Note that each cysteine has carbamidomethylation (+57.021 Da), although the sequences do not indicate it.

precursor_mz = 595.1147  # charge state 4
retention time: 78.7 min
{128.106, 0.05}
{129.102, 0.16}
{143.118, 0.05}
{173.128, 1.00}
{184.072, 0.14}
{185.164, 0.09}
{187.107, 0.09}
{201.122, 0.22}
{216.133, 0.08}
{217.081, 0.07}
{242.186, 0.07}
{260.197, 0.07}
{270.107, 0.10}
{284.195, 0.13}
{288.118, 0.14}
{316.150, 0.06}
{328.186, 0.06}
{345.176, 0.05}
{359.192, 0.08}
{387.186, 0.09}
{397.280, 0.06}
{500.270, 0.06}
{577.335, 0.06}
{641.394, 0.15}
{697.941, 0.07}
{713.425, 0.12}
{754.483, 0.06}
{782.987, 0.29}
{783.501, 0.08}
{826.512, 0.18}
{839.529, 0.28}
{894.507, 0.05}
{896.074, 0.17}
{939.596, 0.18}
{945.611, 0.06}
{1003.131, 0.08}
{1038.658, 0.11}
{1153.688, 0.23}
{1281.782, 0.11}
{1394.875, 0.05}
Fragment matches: y1-18 at 129.102, a2 at 173.128, b2 at 201.122, int. TD at 217.081, y2-18 at 242.186, y2 at 260.197, int. ATD-18 at 270.107, int. LLG at 284.195, int. ATD at 288.118, int. TDV at 316.150, int. DVL at 328.186, int. ATDV at 387.186, int. LLGL at 397.280, y11(2+) at 641.394, y12(2+) at 697.941, y6 at 713.425, y13(2+) at 754.483, y14(2+) at 782.987, y7 at 826.512, y15(2+) at 839.529, y16(2+) at 896.074, y8 at 939.596, y17(2+) at 945.611, y18(2+) at 1003.131, y9 at 1038.658, y10 at 1153.688, y11 at 1281.782, y12 at 1394.875
Candidates, best first:
- SIATDVLLGLLKDVLLARPELK | 0.99
Elemental formula: C109H193N27O31 | Monoisotopic mass: 2376.4356 Da | Mass error: -2.5 ppm | Backbone bonds with an ion: 15 of 21 | Protein: Putative pre-mRNA-splicing factor ATP-dependent RNA helicase DHX32 (DHX32, Q7L7V1) | Residues: 191-212 | Species: Homo sapiens | Measured neutral mass: 2376.430 Da | Order taken from the database: S1-I2, A3-T4, A17-E20, L21-K22

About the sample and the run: Taxonomy: Homo sapiens. Experimental condition: clinical group: histologically normal; time: fetal; material: heart; extract: basic reversed-phase peptide fractionation; method: basic reversed-phase fractionation, LTQ Orbitrap Elite; fraction: 02. Proteins were digested with trypsin. Fragmentation = HCD.